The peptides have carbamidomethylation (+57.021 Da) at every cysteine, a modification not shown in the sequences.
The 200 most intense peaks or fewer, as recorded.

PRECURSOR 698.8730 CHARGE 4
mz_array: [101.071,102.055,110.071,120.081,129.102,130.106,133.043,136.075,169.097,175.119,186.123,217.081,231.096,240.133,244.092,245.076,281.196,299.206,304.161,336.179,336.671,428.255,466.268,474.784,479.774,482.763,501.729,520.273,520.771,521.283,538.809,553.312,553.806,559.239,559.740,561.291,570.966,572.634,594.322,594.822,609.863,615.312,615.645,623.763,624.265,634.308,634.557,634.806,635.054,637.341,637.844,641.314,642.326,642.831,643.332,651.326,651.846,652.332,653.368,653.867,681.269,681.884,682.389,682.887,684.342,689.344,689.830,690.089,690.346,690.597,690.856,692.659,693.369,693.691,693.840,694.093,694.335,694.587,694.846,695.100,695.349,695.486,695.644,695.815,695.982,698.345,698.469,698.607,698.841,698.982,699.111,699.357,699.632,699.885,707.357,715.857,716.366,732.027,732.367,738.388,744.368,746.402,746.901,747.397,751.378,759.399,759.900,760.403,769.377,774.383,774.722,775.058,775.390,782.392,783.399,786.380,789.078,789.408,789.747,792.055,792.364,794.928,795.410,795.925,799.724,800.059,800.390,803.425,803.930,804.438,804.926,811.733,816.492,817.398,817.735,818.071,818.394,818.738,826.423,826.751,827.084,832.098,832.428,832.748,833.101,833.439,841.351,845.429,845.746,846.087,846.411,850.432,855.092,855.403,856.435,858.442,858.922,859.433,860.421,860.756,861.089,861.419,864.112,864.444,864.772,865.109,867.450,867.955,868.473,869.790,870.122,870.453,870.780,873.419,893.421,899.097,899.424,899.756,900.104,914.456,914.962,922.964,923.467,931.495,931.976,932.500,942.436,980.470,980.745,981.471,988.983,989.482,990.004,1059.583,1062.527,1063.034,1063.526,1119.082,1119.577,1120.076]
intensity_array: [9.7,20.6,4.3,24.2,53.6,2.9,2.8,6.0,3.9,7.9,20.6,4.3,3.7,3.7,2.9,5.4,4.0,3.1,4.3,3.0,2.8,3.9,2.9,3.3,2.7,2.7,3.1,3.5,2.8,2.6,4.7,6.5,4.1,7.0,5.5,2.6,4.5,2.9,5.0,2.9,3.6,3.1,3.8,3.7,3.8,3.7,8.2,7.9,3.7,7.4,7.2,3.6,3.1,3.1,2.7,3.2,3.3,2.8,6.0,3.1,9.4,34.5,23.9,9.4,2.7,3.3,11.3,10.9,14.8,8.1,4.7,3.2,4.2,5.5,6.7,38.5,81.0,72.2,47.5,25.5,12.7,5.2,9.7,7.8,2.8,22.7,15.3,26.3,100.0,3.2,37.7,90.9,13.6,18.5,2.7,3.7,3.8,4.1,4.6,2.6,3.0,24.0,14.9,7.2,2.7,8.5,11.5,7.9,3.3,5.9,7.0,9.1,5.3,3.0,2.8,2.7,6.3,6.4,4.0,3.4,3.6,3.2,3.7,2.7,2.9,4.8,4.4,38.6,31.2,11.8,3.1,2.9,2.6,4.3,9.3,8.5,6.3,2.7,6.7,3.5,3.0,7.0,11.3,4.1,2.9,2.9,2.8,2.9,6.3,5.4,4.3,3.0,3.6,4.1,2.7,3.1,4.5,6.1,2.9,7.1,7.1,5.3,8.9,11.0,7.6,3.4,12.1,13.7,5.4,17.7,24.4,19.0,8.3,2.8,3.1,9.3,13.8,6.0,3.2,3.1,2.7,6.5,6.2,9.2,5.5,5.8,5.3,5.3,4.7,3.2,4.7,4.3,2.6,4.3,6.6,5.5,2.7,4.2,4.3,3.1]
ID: GKLEKLFDQQNEGSIFAISREQVR - high, 99%
Modified residues: none | Explained intensity: 29% | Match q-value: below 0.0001 | Neutral mass: 2791.463 Da | Residues whose order the peaks leave open: G1-K2, A17-V23
Peak assignments: 101.071 immonium Q, 102.055 immonium E, 120.081 immonium F, 169.097 b2-17, 175.119 y1, 186.123 b2, 281.196 b3-18, 299.206 b3, 428.255 b4, 466.268 b8^2, 479.774 y8^2, 553.312 y9^2, 594.322 b10^2, 594.822 b10^2 iso1, 609.863 y10^2, 653.368 y11^2, 653.867 y11^2 iso1, 681.884 y12^2, 682.389 y12^2 iso1, 682.887 y12^2 iso2, 707.357 b12-17^2, 715.857 b12^2, 744.368 b13^2, 746.402 y13^2, 746.901 y13^2 iso1, 747.397 y13^2 iso2, 789.078 y20^3, 789.408 y20^3 iso1, 789.747 y20^3 iso2, 803.425 y14^2, 803.930 y14^2 iso1, 804.438 y14^2 iso2, 816.492 b7, 832.098 y21^3, 832.428 y21^3 iso1, 858.442 y15-18^2, 858.922 y15-17^2, 867.450 y15^2, 867.955 y15^2 iso1, 869.790 y22^3, 870.122 y22^3 iso1, 870.453 y22^3 iso2, 922.964 y16-17^2, 923.467 y16-17^2 iso1, 931.495 y16^2, 980.470 y17-17^2, 988.983 y17^2, 989.482 y17^2 iso1, 1059.583 b9, 1062.527 y18^2, 1063.034 y18^2 iso1, 1119.082 y19^2, 1119.577 y19^2 iso1, 1120.076 y19^2 iso2

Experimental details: The sample: material: tempeh; extract: SDS lysate, S-Trap tryptic peptides. Digest: trypsin. Fragment spectra were generated by HCD and measured on Orbitrap Exploris 480.